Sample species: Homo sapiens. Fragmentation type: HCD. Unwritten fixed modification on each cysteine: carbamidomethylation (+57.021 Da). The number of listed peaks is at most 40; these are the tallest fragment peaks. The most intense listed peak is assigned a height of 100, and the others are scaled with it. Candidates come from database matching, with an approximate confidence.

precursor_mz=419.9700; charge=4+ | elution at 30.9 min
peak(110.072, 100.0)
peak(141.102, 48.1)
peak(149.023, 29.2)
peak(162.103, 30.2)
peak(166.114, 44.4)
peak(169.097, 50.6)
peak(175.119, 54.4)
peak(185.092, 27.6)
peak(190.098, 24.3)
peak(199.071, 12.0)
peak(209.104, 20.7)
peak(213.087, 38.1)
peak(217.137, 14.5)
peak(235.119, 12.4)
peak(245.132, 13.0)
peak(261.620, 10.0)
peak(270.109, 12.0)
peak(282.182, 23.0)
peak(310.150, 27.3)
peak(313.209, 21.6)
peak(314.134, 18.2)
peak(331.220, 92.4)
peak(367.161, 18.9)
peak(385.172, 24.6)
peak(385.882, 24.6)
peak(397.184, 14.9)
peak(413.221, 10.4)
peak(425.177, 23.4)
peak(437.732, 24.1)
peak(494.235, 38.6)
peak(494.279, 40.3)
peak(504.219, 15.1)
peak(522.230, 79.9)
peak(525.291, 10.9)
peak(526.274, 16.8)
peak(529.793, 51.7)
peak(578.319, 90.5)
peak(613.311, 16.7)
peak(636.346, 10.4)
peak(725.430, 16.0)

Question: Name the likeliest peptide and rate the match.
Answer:
#1 PDTAHPALMLSPDRR (99%)

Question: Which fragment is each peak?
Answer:
175.12 → y1
331.22 → y2
166.11 → y2++
437.73 → y7++
494.28 → y8++
529.79 → y9++
578.32 → y10++
385.88 → y10+++
213.09 → b2
314.13 → b3
385.17 → b4
522.23 → b5
261.62 → b5++
313.21 → y2-H2O
525.29 → y4-H2O
526.27 → y4-NH3
613.31 → y5-NH3
367.16 → b4-H2O
504.22 → b5-H2O
185.09 → a2
494.24 → a5
141.10 → int PA-CO
169.10 → int PA
209.10 → int AH
217.14 → int LM-CO
235.12 → int HP
245.13 → int LM
282.18 → int PAL
310.15 → int TAH
413.22 → int PALM
425.18 → int DTAH
110.07 → imm(H)

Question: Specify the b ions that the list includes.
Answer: b2, b3, b4 and b5.

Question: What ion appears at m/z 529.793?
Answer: That peak, m/z 529.793, is y9++: the last 9 residues (ALMLSPDRR), charge 2+.

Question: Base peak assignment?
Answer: The peak at m/z 110.072 is the ion imm(H), which here means the immonium ion of histidine.